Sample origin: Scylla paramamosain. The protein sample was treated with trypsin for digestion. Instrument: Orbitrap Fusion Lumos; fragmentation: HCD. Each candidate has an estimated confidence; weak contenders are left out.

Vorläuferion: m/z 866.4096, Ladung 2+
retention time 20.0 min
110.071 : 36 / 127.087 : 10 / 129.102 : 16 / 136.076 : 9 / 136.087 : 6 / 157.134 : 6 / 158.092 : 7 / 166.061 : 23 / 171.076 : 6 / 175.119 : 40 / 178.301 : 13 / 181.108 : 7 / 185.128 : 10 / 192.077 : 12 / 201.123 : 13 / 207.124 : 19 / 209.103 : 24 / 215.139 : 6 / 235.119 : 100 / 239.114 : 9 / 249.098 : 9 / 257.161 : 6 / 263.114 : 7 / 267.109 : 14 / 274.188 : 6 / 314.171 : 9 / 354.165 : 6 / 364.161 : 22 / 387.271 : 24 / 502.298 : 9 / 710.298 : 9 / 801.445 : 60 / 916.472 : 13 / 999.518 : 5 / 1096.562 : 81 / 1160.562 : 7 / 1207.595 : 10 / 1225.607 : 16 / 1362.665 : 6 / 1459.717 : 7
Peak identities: 110.07 imm H | 158.09 y1-NH3 | 175.12 y1 | 181.11 a2 | 209.10 b2 | 257.16 y2-NH3 | 274.19 y2 | 364.16 internal PHE | 387.27 y3 | 502.30 y4 | 801.45 y7 | 916.47 y8 | 1096.56 y10-CH4SO | 1160.56 y10 | 1225.61 y11-CH4SO | 1362.67 y12-CH4SO | 1459.72 y13-CH4SO
Ranking:
1) AHPHEPM[Oxidation]DGLEDIVR (90%)
2) AHPHEP[Oxidation]MDGLEDIVR (5%)
These differ only in where the modification sits.
Error: +0.0 ppm
Share of listed intensity explained: 53%
Bonds covered: 8 of 14
From protein: Malic enzyme (O3P69_009374, A0AAW0SV84)
Residues: 391-405
Protein's organism: Scylla paramamosain
Neutral mass: 1730.805 Da
Order not fixed by the main ion series: A1-H2, P3-E5, P6-M7, G9-E11